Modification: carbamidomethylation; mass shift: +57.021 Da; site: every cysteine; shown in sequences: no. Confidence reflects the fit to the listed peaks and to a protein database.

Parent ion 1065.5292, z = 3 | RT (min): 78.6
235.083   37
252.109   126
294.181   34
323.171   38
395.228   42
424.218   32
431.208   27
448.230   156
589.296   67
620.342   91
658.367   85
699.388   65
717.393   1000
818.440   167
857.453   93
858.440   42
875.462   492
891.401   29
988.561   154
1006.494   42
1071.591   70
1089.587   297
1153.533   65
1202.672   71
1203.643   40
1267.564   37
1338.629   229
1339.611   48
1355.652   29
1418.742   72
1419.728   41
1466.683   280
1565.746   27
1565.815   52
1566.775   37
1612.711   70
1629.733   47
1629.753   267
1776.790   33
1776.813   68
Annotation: 235.08 b(2)-17 | 252.11 b(2) | 294.18 y(2) | 323.17 int(PPQ) | 395.23 y(3) | 424.22 int(TPPQ) | 431.21 b(4)-17 | 448.23 b(4) | 620.34 y(5) | 658.37 b(6) | 699.39 y(6)-18 | 717.39 y(6) | 818.44 y(7) | 857.45 y(8)-18 | 858.44 y(8)-17 | 875.46 y(8) | 988.56 y(9) | 1006.49 b(9) | 1071.59 y(10)-18 | 1089.59 y(10) | 1153.53 b(10) | 1202.67 y(11) | 1267.56 b(11) | 1338.63 b(12) | 1418.74 y(13) | 1466.68 b(13) | 1565.75 b(14)-64 | 1565.82 y(14) | 1612.71 b(14)-17 | 1629.75 b(14) | 1776.81 b(15)
Best candidate: NHPVPISNFM[Oxidation]NAQYFSEITLGTPPQTFK
P(correct): 0.99
Monoisotopic mass: 3193.5543 Da
Precursor mass error: +3.6 ppm
Cleavages seen: 19 of 27
Protein: Peptidase A1 domain-containing protein (SMACR_03712, A0A8S8ZYK3)
Protein positions: 72-99
Order not fixed by the main ion series: N1-H2, P3-V4, P5-I6, S7-F9, S16-E17, P24-Q25, F27-K28

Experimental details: Material from Sordaria macrospora was analysed. Experimental condition: strain: R19027 (wild type); genotype: wild type; genome: PRJNA391581; material: mycelium; time: 7 days; medium: BMM liquid medium; method: trypsin digestion, pH 8. Proteins were subjected to digestion with trypsin.